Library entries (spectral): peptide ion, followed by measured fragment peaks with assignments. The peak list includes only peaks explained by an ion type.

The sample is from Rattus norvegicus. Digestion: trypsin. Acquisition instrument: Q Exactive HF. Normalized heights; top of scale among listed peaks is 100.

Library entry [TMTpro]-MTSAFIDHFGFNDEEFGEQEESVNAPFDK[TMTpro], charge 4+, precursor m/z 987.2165
[110.071,8] [H immonium]
[120.081,15] [F immonium]
[187.071,4] [internal-GE]
[258.108,6] [internal-EQ]
[305.215,6] [whole tag]
[451.320,26] [y1]
[566.347,17] [y2]
[695.371,5] [b4]
[713.416,15] [y3]
[810.468,100] [y4]
[842.441,8] [b5]
[881.506,14] [y5]
[955.526,6] [b6]
[978.523,4] [y6-NH3]
[995.551,15] [y6]
[1070.551,18] [b7]
[1207.610,15] [b8]
[1354.678,12] [b9]
[1411.700,8] [b10]
[1530.774,5] [a11]
[1558.768,9] [b11]
[1672.811,11] [b12]
[1787.836,27] [b13]
[1888.890,5] [a14]
[1916.881,27] [b14]
[2017.929,6] [a15]
[2027.908,9] [b15-H2O]
[2045.924,72] [b15]
[2164.993,10] [a16]
[2174.970,6] [b16-H2O]
[2192.993,37] [b16]
[2250.013,19] [b17]
[2351.060,7] [a18]
[2361.041,8] [b18-H2O]
[2379.055,38] [b18]
[2507.114,16] [b19]
[2636.156,9] [b20]
Confidence: firm

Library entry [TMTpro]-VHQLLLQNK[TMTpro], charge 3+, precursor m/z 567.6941
[110.071,9] [H immonium]
[199.180,2] [internal-LL-CO]
[214.155,2] [internal-QL-CO]
[227.175,1] [internal-LL]
[242.150,2] [internal-QL]
[266.125,1] [internal-HQ]
[305.214,7] [whole tag]
[355.234,1] [internal-QLL]
[376.288,2] [a1]
[404.283,13] [b1]
[451.320,14] [y1]
[513.347,5] [a2]
[541.342,40] [b2]
[548.337,2] [y2-NH3]
[565.363,19] [y2]
[641.405,13] [a3]
[669.400,100] [b3]
[675.411,5] [y3-H2O]
[676.395,11] [y3-NH3]
[693.422,15] [y3]
[754.489,13] [a4]
[765.458,2] [b4-NH3]
[782.484,50] [b4]
[789.479,2] [y4-NH3]
[806.505,13] [y4]
[867.573,4] [a5]
[878.544,2] [b5-NH3]
[895.568,13] [b5]
[902.561,1] [y5-NH3]
[919.589,4] [y5]
[1008.653,2] [b6]
[1032.673,1] [y6]
Confidence: firm

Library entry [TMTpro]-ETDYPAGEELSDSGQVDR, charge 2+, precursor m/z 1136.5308
[175.119,11] [y1]
[273.119,1] [y2-NH3]
[305.214,2] [whole tag]
[406.262,2] [a1]
[434.257,9] [b1]
[535.304,3] [b2]
[574.294,2] [y5]
[632.321,1] [b3-H2O]
[650.331,31] [b3]
[661.326,29] [y6]
[776.354,2] [y7]
[785.400,6] [a4]
[813.395,18] [b4]
[863.385,3] [y8]
[910.447,1] [b5]
[976.469,6] [y9]
[981.485,4] [b6]
[1038.506,2] [b7]
[1105.512,3] [y10]
[1167.548,3] [b8]
[1234.553,1] [y11]
[1291.576,6] [y12]
[1296.592,4] [b9]
[1362.613,4] [y13]
[1409.677,2] [b10]
[1441.648,2] [y14-H2O]
[1459.666,26] [y14]
[1604.716,3] [y15-H2O]
[1611.735,5] [b12]
[1622.729,27] [y15]
[1737.756,3] [y16]
[1838.804,6] [y17]
[2272.052,100] [prec]
Confidence: firm

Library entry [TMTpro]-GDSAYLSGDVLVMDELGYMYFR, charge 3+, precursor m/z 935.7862
[120.081,5] [F immonium]
[136.076,28] [Y immonium]
[175.119,11] [y1]
[185.165,4] [internal-VL-CO]
[201.123,3] [internal-LS]
[213.160,4] [internal-VL]
[245.077,2] [internal-DE]
[247.075,2] [internal-MD]
[260.088,12] [internal-SGD]
[305.161,4] [y2-NH3]
[305.214,2] [whole tag]
[322.187,6] [y2]
[359.156,3] [internal-SGDV]
[373.172,13] [internal-LSGD]
[376.117,3] [internal-MDE]
[468.224,3] [y3-NH3]
[477.263,4] [b2]
[485.251,10] [y3]
[564.295,4] [b3]
[607.337,3] [a4]
[616.291,11] [y4]
[635.332,43] [b4]
[770.400,6] [a5]
[779.355,14] [y5]
[798.395,100] [b5]
[836.376,39] [y6]
[883.484,2] [a6]
[911.479,54] [b6]
[949.460,17] [y7]
[980.501,6] [b7-H2O]
[998.511,24] [b7]
[1037.521,5] [b8-H2O]
[1055.532,3] [b8]
[1060.490,4] [y8-H2O]
[1078.503,21] [y8]
[1152.549,8] [b9-H2O]
[1170.560,57] [b9]
[1193.529,28] [y9]
[1241.630,2] [a10]
[1251.618,3] [b10-H2O]
[1269.629,17] [b10]
[1324.571,47] [y10]
[1382.715,13] [b11]
[1423.639,33] [y11]
[1481.781,5] [b12]
[1536.723,19] [y12]
[1635.792,3] [y13]
Confidence: firm